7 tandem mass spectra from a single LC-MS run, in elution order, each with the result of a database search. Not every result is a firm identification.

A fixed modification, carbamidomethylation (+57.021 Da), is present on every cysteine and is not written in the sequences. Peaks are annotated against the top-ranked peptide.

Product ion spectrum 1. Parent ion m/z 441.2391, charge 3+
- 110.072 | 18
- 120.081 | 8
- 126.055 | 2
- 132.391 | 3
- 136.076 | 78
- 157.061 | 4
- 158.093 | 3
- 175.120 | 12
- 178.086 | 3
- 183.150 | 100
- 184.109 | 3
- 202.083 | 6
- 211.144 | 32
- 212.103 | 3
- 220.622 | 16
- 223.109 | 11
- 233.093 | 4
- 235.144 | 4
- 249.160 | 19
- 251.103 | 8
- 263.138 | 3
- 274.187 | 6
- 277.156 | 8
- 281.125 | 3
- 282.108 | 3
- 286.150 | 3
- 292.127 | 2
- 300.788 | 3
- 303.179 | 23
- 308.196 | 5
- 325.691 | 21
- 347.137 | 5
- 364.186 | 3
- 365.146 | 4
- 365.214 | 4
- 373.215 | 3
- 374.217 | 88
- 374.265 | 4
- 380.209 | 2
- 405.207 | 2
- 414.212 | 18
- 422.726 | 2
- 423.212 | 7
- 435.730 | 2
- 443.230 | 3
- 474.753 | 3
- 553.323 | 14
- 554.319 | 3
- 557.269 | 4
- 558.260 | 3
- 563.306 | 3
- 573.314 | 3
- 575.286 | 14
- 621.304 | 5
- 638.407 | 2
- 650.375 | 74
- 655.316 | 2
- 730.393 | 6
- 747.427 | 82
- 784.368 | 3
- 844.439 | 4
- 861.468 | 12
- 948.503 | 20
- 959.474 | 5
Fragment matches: 175.120 (y1 +R); 303.179 (y3 +GA); 220.622 (y4++ +H); 553.323 (y5 +I); 650.375 (y6 +P); 325.691 (y6++); 747.427 (y7 +P); 374.217 (y7++); 861.468 (y8 +N); 948.503 (y9 +S); 474.753 (y9++); 211.144 (b2 +PL); 575.286 (b5 +YSN); 158.093 (y1-NH3); 286.150 (y3-NH3); 423.212 (y4-NH3); 844.439 (y8-NH3); 422.726 (y8-NH3++); 443.230 (b4-H2O); 557.269 (b5-H2O); 558.260 (b5-NH3); 655.316 (b6-NH3); 183.150 (a2); 184.109 (NP-CO internal); 202.083 (SN internal); 212.103 (NP internal); 223.109 (YS-CO internal); 233.093 (YS-H2O internal); 249.160 (LY-CO internal); 251.103 (YS internal); 277.156 (LY internal); 308.196 (PPI internal); 347.137 (YSN-H2O internal); 364.186 (LYS internal); 365.146 (YSN internal); 573.314 (PPIHGA internal); 110.072 (immonium H); 136.076 (immonium Y)
Possible peptides:
* PLYSNPPIHGAR	99%
PTMs: none
Explained intensity: 87%
Protein: Aspartate aminotransferase (FUG_LOCUS296850, A0A4U9FAG3)
Order taken from the database: P1-L2, G10-A11

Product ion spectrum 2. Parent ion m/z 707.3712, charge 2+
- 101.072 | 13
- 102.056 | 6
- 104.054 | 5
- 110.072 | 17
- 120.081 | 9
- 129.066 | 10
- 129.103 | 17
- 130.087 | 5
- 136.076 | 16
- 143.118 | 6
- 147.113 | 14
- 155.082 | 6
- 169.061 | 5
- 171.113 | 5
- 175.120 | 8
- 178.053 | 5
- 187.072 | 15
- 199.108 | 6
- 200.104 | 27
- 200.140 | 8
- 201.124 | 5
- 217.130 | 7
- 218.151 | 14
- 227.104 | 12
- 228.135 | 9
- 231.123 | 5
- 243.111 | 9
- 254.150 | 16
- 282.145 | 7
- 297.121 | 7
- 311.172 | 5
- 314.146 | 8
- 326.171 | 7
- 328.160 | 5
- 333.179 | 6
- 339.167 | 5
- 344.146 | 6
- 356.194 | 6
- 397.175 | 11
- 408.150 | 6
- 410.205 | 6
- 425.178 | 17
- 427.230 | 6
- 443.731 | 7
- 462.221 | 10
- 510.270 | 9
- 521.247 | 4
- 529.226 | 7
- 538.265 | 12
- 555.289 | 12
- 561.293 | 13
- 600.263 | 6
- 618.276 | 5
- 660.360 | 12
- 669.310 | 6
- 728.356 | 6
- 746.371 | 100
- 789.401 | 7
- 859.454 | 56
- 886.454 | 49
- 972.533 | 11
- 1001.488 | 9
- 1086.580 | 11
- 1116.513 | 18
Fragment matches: 147.113 (y1 +K); 218.151 (y2 +A); 746.371 (y8); 859.454 (y9 +I); 972.533 (y10 +I); 1086.580 (y11 +N); 129.066 (b2 +GA); 200.104 (b3 +A); 328.160 (b4 +Q); 555.289 (b6 +NI); 129.103 (y1-H2O); 130.087 (y1-NH3); 200.140 (y2-H2O); 201.124 (y2-NH3); 728.356 (y8-H2O); 425.178 (b5-NH3); 538.265 (b6-NH3); 101.072 (a2); 228.135 (NI internal); 243.111 (QN internal); 314.146 (AQN internal); 356.194 (QNI internal); 427.230 (AQNI internal); 529.226 (PSS(fo)TGA internal)
Possible peptides:
* GAAQNIIPSS(fo)TGAAK	35%
* GAAQNIIPS(fo)STGAAK	35%
* GAAQNIIPSST(fo)GAAK	10%
* something else	20%
Localization is not certain.
Protein: Glyceraldehyde-3-phosphate dehydrogenase (FUG_LOCUS356247, A0A2H3FL45)

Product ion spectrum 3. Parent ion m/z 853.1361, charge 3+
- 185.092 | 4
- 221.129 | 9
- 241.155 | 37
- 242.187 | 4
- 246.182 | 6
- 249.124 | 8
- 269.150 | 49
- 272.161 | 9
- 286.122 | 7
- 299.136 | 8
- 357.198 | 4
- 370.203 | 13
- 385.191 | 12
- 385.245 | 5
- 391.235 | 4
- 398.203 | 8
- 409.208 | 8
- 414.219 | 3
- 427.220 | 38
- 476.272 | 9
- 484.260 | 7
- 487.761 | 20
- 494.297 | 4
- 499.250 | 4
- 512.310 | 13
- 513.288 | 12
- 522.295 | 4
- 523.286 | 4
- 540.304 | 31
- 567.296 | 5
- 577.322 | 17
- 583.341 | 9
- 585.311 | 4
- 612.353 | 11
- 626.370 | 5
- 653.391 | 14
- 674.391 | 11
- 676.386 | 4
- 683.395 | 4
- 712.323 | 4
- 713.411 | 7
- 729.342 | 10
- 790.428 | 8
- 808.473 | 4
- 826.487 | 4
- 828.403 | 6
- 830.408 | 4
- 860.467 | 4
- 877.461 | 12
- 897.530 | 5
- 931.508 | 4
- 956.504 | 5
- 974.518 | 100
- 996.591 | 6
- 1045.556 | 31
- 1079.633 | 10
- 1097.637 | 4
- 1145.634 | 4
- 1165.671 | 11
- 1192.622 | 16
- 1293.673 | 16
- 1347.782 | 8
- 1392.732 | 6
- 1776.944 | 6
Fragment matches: 246.182 (y2 +VK); 476.272 (y4 +TE); 577.322 (y5 +T); 676.386 (y6 +V); 790.428 (y7 +N); 877.461 (y8 +S); 974.518 (y9 +P); 487.761 (y9++); 1045.556 (y10 +A); 523.286 (y10++); 1192.622 (y11 +F); 1293.673 (y12 +T); 1392.732 (y13 +V); 1776.944 (y17); 269.150 (b2 +(+26)-IE); 370.203 (b3 +T); 427.220 (b4 +G); 540.304 (b5 +I); 653.391 (b6 +I); 1165.671 (b11); 583.341 (b11++); 683.395 (b13++ +VT); 956.504 (y9-H2O); 409.208 (b4-H2O); 522.295 (b5-H2O); 1347.782 (b13-H2O); 674.391 (b13-H2O++); 241.155 (a2); 512.310 (a5); 185.092 (PS internal); 221.129 (TF-CO internal); 242.187 (IK internal); 249.124 (TF internal); 272.161 (TGI internal); 286.122 (PGM internal); 299.136 (PSN internal); 385.191 (PGMV internal); 385.245 (TGII internal); 398.203 (PSNV internal); 414.219 (KPGM internal); 484.260 (PGMVV internal); 499.250 (PSNVT internal); 585.311 (PGMVVT internal)
Possible peptides:
* (+26)-IETGIIKPGMVVTFAPSNVTTEVK	90%
PTMs: an acetaldehyde adduct on the N-terminus
Explained intensity: 83%
Order taken from the database: I1-E2, P8-V11, T21-E22, V23-K24

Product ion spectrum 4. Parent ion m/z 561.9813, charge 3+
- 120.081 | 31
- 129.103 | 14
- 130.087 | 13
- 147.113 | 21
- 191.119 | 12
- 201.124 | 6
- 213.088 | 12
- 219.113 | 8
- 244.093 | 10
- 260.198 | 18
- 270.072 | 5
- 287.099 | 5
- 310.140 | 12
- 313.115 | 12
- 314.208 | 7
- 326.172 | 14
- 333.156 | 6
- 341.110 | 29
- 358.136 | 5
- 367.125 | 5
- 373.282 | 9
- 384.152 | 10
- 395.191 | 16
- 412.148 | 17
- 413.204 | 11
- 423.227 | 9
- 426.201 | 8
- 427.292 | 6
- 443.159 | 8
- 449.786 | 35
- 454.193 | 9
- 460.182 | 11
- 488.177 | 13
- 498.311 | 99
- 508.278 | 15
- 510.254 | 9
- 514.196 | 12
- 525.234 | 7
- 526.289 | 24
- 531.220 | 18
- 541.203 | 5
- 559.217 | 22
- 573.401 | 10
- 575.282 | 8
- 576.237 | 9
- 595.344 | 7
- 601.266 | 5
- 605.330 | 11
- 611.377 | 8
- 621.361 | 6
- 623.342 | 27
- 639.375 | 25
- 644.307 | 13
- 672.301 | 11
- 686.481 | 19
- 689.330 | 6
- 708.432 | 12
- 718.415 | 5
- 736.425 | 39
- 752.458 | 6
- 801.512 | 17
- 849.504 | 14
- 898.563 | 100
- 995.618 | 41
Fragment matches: 147.113 (y1 +K); 260.198 (y2 +I); 373.282 (y3 +I); 573.401 (y5 +SL); 686.481 (y6 +L); 801.512 (y7 +D); 898.563 (y8 +P); 449.786 (y8++); 995.618 (y9 +P); 498.311 (y9++); 219.113 (b2 +FA); 333.156 (b3 +N); 576.237 (b6 +N(deam)GA); 689.330 (b7 +L); 129.103 (y1-H2O); 130.087 (y1-NH3); 488.177 (b5-NH3); 559.217 (b6-NH3); 672.301 (b7-NH3); 191.119 (a2); 201.124 (LS internal); 213.088 (PD internal); 244.093 (N(deam)GA internal); 287.099 (NN(deam)G internal); 310.140 (PPD internal); 314.208 (LSL internal); 326.172 (PDL internal); 358.136 (ANN(deam)G internal); 413.204 (PDLS internal); 423.227 (LPPD internal); 427.292 (LSLI internal); 510.254 (PPDLS internal); 526.289 (PDLSL internal); 623.342 (PPDLSL internal); 639.375 (PDLSLI internal); 120.081 (immonium F)
Possible peptides:
* FANN(deam)GALPPDLSLIIK	85%
* FAN(deam)NGALPPDLSLIIK	5%
Localization is not certain.
PTMs: deamidation on N4
Explained intensity: 69%
Protein: quinol--cytochrome-c reductase (FUG_LOCUS145488, A0A4E9DXK9)
Order taken from the database: F1-A2, N4-A6, S12-L13

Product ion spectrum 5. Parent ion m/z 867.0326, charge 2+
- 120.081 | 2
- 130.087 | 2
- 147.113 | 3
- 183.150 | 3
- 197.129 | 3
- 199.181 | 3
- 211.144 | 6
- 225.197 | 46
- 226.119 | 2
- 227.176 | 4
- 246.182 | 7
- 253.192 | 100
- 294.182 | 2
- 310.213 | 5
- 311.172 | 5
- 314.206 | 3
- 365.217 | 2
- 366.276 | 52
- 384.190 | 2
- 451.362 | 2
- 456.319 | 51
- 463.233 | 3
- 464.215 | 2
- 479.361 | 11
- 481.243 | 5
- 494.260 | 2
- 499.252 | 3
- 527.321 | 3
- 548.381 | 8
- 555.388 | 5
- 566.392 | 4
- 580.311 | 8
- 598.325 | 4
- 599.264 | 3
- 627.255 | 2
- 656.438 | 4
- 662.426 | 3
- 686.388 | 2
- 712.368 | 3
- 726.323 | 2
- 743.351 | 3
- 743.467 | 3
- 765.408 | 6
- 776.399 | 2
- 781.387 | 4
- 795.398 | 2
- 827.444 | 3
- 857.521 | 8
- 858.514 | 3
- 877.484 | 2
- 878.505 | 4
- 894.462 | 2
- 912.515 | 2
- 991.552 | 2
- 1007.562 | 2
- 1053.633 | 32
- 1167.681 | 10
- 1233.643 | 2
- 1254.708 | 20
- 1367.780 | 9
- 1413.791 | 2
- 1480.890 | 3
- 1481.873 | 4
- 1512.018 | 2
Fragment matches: 147.113 (y1 +K); 246.182 (y2 +V); 456.319 (y4 +PI); 555.388 (y5 +V); 656.438 (y6 +T); 743.467 (y7 +S); 1053.633 (y10 +PVN); 527.321 (y10++); 1167.681 (y11 +N); 1254.708 (y12 +S); 1367.780 (y13 +I); 1480.890 (y14 +I); 253.192 (b2 +(+26)-LL); 366.276 (b3 +I); 479.361 (b4 +I); 566.392 (b5 +S); 130.087 (y1-NH3); 548.381 (b5-H2O); 662.426 (b6-H2O); 225.197 (a2); 451.362 (a4); 858.514 (p-NH3++); 183.150 (PI-CO internal); 197.129 (PV internal); 199.181 (LI-CO internal); 211.144 (PI internal); 227.176 (LI internal); 310.213 (VPI internal); 311.172 (NPV internal); 314.206 (IIS internal); 499.252 (PVNST internal); 598.325 (PVNSTV internal)
Possible peptides:
* (+26)-LLIISNPVNSTVPIVK	90%
PTMs: an acetaldehyde adduct on the N-terminus
Explained intensity: 82%
Protein: Malate dehydrogenase (FUG_LOCUS477691, A0A2H3HBP4)
Order taken from the database: L1-L2, P7-N9, P13-I14

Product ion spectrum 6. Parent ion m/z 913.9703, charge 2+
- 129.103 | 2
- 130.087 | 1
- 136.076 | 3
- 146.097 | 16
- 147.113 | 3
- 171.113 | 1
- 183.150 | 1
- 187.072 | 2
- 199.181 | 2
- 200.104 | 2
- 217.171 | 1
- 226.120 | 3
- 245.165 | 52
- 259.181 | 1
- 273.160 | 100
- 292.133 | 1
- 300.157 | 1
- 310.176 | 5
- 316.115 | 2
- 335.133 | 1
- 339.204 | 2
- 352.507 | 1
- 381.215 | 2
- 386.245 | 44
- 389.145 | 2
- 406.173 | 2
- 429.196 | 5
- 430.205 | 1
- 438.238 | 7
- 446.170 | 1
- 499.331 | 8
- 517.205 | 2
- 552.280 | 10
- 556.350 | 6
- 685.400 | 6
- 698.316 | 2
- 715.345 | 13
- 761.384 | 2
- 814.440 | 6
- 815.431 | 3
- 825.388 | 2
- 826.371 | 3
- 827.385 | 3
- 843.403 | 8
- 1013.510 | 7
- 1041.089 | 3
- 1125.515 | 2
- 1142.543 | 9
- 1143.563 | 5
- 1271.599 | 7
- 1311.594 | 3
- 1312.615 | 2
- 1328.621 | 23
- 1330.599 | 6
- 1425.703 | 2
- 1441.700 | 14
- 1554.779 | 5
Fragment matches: 147.113 (y1 +K); 310.176 (y2 +Y); 381.215 (y3 +A); 438.238 (y4 +G); 552.280 (y5 +N); 715.345 (y6 +Y); 843.403 (y7 +Q); 1013.510 (y9 +VA); 1142.543 (y10 +E); 1271.599 (y11 +E); 1328.621 (y12 +G); 1441.700 (y13 +L); 1554.779 (y14 +I); 273.160 (b2 +(+26)-VF); 386.245 (b3 +I); 499.331 (b4 +L); 556.350 (b5 +G); 685.400 (b6 +E); 814.440 (b7 +E); 129.103 (y1-H2O); 130.087 (y1-NH3); 698.316 (y6-NH3); 826.371 (y7-NH3); 1125.515 (y10-NH3); 1311.594 (y12-NH3); 245.165 (a2); 171.113 (LG internal); 187.072 (GE internal); 200.104 (AQ internal); 292.133 (QY internal); 300.157 (LGE internal); 316.115 (GEE internal); 335.133 (YNG internal); 406.173 (QYN internal); 136.076 (immonium Y)
Possible peptides:
* (+26)-VFILGEEVAQYNGAYK	90%
PTMs: an acetaldehyde adduct on the N-terminus
Explained intensity: 84%
Order taken from the database: V1-F2, V8-A9

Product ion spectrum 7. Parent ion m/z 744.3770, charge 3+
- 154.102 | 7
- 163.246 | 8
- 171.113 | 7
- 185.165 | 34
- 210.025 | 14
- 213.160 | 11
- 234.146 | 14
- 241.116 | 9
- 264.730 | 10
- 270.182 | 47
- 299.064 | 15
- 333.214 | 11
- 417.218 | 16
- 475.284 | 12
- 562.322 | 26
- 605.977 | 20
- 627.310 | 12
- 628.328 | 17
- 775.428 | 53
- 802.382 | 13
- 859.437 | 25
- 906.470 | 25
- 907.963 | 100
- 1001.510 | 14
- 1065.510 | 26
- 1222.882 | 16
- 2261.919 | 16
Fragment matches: 234.146 (y2 +SK); 333.214 (y3 +V); 475.284 (y5 +AA); 562.322 (y6 +S); 775.428 (y9 +GGV); 906.470 (y10 +M); 859.437 (y17++); 907.963 (y18++ +P); 213.160 (b2 +VL); 270.182 (b3 +G); 417.218 (b4 +M(ox)); 1065.510 (b10); 1001.510 (b10-CH4SO); 185.165 (a2); 171.113 (LG internal)
Possible peptides:
* VLGM(ox)PPFVADFLMGGVSAAVSK + a sodium ion in place of a proton (+21.982 Da) (site open)	90%
Protein: ADP/ATP translocase (FUG_LOCUS355984, A0A2H3FKN8)

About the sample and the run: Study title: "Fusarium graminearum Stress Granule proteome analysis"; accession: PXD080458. The analysed material came from Fusarium graminearum. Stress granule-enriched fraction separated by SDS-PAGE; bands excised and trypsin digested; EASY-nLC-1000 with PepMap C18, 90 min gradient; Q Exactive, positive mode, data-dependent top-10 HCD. Proteins were proteolysed with trypsin. What were the spectra measured on? Q Exactive.